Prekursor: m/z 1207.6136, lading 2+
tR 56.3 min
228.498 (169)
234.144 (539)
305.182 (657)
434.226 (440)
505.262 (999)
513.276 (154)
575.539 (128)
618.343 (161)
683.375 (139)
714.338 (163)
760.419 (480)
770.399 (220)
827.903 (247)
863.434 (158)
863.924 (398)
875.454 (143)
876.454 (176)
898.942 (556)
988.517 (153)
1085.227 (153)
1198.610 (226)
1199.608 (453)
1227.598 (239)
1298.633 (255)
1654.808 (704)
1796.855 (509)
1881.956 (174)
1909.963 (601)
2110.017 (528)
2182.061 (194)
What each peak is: [(505.262, "y5"), (1654.808, "b16"), (305.182, "y3"), (1909.963, "b19"), (898.942, "b18^2+"), (234.144, "y2"), (2110.017, "b21"), (1796.855, "b18"), (760.419, "y8"), (1199.608, "a12"), (434.226, "y4"), (1298.633, "b13"), (827.903, "b16^2+"), (1227.598, "b12"), (1198.610, "prec-H2O^2+"), (770.399, "b15^2+"), (1881.956, "a19"), (618.343, "y6"), (863.434, "b17^2+"), (513.276, "b5"), (988.517, "y10"), (875.454, "y9")]
Putative peptide: RLGGEEGGEQTLAQLDAAIAEASK (99%)
Mods: none; Formula: C100H168N30O39; Calculated mass: 2413.2085 Da; Error: +1.7 ppm; Share of listed intensity explained: 85%; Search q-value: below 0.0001; Source protein: Thiol:disulfide interchange protein dsbA (CCNA_00379, A0A0H3C562); Protein positions: 181-204; Neutral mass: 2413.213 Da

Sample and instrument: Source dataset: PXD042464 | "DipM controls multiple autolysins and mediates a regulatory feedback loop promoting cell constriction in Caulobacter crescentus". Organism(s): Caulobacter vibrioides. Conditions of this sample: strain: NA1000 derivative; material: cells; extract: anti-FLAG co-immunoprecipitation after formaldehyde crosslinking. The peptides come from proteins digested with trypsin. Precursors were fragmented using HCD; instrument: Q Exactive Plus.